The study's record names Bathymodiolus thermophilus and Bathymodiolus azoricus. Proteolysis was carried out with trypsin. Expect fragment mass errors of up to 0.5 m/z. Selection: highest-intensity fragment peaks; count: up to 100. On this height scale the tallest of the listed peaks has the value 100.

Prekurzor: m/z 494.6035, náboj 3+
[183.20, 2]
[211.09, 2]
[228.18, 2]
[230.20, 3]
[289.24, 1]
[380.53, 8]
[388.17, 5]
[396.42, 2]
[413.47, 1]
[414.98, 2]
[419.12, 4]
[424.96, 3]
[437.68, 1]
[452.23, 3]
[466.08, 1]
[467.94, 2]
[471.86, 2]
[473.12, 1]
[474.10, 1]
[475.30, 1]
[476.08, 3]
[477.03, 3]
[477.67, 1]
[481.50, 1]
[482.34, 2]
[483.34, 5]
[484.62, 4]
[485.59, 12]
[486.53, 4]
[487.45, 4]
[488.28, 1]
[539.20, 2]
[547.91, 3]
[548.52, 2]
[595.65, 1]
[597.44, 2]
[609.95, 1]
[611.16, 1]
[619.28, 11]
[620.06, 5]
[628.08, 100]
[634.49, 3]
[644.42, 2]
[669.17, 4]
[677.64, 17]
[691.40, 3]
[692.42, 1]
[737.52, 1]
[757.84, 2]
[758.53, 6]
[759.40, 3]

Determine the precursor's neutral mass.
By the relation M = (m/z − 1.00728) × 3, M is 1480.789 Da.

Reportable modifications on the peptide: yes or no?
Negative.

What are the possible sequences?
KVPNTNHGFVVGGR
Estimated probability: 0.99

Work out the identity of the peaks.
y4	388.17
b7++	396.42
b8++	424.96
y9++	471.86
y5	487.45
y5 isotope	488.28
b10++	547.91
y12-H2O++ or y12-NH3++	619.28
y12++	628.08
y6	634.49
y13++	677.64
y7	691.40
y7 isotope	692.42

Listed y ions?
y4, y5, y6, y7, y9, y12 and y13.

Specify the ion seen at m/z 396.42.
Peak m/z 396.42 -> b7++: the first 7 residues (KVPNTNH), charge 2+.

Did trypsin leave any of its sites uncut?
1, namely after K1.